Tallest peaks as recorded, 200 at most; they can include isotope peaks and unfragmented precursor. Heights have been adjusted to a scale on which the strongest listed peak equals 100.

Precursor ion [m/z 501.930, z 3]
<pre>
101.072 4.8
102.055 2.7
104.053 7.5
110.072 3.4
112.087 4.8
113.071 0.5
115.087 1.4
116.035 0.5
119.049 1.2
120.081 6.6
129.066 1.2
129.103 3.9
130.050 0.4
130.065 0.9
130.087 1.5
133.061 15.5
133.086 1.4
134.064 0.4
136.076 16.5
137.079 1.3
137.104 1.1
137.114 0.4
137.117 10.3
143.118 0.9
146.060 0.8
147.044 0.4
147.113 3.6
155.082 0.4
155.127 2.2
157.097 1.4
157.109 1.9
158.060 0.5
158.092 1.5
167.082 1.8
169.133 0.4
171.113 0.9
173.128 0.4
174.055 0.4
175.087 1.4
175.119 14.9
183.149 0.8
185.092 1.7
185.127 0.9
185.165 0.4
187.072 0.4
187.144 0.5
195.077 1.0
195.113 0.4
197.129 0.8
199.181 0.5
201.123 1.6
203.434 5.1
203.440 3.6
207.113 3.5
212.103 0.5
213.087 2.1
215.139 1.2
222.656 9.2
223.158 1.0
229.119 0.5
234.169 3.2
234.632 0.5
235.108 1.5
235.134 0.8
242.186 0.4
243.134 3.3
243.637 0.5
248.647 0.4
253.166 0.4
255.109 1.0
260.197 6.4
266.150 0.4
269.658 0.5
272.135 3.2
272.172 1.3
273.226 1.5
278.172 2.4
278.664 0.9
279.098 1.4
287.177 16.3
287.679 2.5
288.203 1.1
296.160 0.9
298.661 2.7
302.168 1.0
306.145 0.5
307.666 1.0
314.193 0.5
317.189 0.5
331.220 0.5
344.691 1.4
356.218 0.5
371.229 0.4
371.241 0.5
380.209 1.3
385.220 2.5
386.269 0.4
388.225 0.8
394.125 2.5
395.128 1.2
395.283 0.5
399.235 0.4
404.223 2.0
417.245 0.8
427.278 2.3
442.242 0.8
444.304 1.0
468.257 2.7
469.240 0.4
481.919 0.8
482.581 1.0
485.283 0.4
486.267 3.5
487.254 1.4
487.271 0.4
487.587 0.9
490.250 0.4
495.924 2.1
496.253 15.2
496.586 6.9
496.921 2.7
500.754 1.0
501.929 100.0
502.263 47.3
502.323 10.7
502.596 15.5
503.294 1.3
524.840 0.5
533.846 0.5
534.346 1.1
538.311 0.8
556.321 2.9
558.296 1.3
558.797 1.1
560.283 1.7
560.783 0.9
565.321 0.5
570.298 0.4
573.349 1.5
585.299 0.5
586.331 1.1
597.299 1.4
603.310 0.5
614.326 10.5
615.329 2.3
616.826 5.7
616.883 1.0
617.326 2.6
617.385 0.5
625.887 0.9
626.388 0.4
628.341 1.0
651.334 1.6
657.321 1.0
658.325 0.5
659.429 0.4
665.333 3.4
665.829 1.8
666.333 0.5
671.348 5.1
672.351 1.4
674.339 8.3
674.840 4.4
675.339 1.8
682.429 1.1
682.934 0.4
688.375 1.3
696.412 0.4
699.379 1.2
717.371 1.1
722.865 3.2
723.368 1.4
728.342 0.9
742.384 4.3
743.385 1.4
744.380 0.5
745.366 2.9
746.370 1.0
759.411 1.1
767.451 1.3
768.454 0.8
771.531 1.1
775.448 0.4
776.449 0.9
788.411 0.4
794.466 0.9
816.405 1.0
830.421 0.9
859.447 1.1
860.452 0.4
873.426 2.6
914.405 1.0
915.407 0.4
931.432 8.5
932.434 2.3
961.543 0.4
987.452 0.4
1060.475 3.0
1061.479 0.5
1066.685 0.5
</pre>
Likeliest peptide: RDLTQMADELRR (very strong)
Formula: C60H106N22O21S
Theoretical neutral mass: 1502.7624 Da
Intensity explained: 67%
Backbone bonds with an ion: 11 of 11
Protein match: N-alpha-acetyltransferase 10 (NAA10, P41227)
Protein's organism: Homo sapiens
Order taken from the database: none
Peaks accounted for:
101.072	imm. Q
102.055	imm. E
104.053	imm. M
112.087	imm. R-NH3
157.109	y1-H2O
158.092	y1-NH3
175.119	y1
187.072	internal AD
187.144	internal LT-CO
197.129	internal LT-H2O
201.123	internal DL-CO
215.139	internal LT
222.656	y3++
223.158	y3++ isotope
229.119	internal DL
234.632	b4-H2O++
243.134	internal EL
255.109	b2-NH3
272.135	b2
278.172	y4-H2O++
278.664	y4-NH3++
287.177	y4++
287.679	y4++ isotope
298.661	b5-H2O++
307.666	b5++
314.193	y2-NH3
331.220	y2
344.691	y5++
380.209	y6++
385.220	b3
399.235	internal ELR
427.278	y3-NH3
444.304	y3
468.257	b4-H2O
469.240	b4-NH3
486.267	b4
487.271	b4 isotope
495.924	p-H2O+++
496.253	p-NH3+++
496.586	p-NH3+++ isotope
496.921	p-NH3+++ 2nd isotope
501.929	p+++
502.263	p+++ isotope
502.596	p+++ 2nd isotope
556.321	y4-NH3
560.283	y9++
560.783	y9++ isotope
573.349	y4
586.331	a5
597.299	b5-NH3
614.326	b5
615.329	b5 isotope
616.826	y10++
617.326	y10++ isotope
665.333	b11++
665.829	b11++ isotope
666.333	b11++ 2nd isotope
671.348	y5-NH3
672.351	y5-NH3 isotope
674.339	y11++
674.840	y11++ isotope
675.339	y11++ 2nd isotope
688.375	y5
717.371	a6
728.342	b6-NH3
742.384	y6-NH3
743.385	y6-NH3 isotope
745.366	b6
746.370	b6 isotope
759.411	y6
788.411	a7
816.405	b7
873.426	y7-NH3
914.405	b8-NH3
915.407	b8-NH3 isotope
931.432	b8
932.434	b8 isotope
1060.475	b9
1061.479	b9 isotope

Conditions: The specimen is from Homo sapiens. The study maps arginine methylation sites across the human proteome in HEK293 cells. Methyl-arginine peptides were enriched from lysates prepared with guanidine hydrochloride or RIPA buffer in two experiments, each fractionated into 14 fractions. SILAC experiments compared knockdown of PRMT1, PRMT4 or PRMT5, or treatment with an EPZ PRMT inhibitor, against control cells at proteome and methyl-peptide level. The sample: strain: HEK293; material: cells; method: SILAC labelling; fraction: 04. Enzymatic digestion was performed using trypsin. Dissociation method: HCD.